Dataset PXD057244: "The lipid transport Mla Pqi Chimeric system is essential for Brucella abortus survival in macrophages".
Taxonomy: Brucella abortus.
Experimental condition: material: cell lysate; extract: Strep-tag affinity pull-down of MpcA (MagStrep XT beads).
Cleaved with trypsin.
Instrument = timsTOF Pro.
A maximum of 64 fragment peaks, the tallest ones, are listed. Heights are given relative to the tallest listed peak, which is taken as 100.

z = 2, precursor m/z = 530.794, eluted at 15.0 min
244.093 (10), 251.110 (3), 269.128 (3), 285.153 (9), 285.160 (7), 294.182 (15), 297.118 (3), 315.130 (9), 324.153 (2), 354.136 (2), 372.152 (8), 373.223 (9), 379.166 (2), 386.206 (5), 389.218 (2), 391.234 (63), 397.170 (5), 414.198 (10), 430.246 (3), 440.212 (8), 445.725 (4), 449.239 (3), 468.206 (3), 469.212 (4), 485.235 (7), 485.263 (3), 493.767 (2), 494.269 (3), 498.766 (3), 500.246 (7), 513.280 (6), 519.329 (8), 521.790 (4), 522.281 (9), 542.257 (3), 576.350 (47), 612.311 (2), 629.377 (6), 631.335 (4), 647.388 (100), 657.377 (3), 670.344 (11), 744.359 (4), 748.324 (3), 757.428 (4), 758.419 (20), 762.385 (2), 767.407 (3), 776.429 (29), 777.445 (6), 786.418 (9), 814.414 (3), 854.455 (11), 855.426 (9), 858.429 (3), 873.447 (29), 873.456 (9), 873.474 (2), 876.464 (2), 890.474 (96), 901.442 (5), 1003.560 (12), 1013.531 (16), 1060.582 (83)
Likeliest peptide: GLNEAGKPFK
Posterior probability: 99%
Other possibilities: n/a
Modifications: none | Explained intensity: 77% | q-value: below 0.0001 | From protein: PepSY domain-containing protein (BruAb2_0226, Q579L7) | Organism: Brucella abortus | Neutral mass: 1059.573 Da | Stretches of unproven order: F9-K10
Fragment annotation: 647.388 y6+; 890.474 y8+; 1060.582 p+; 391.234 y3+; 576.350 y5+; 873.447 y8-NH3+; 776.429 y7+; 758.419 y7-H2O+; 294.182 y2+; 1003.560 y9+; 244.093 int(NE); 414.198 b4+; 315.130 int(NEA); 285.153 b3+; 522.281 p-NH3++; 373.223 y3-H2O+; 372.152 int(NEAG); 519.329 y4+; 485.235 b5+; 386.206 a4+; 397.170 b4-NH3+; 521.790 p-H2O++; 468.206 b5-NH3+; 430.246 int(GKPF); 767.407 b8+; 297.118 int(NEA-H2O); 542.257 b6+; 493.767 y9-NH3++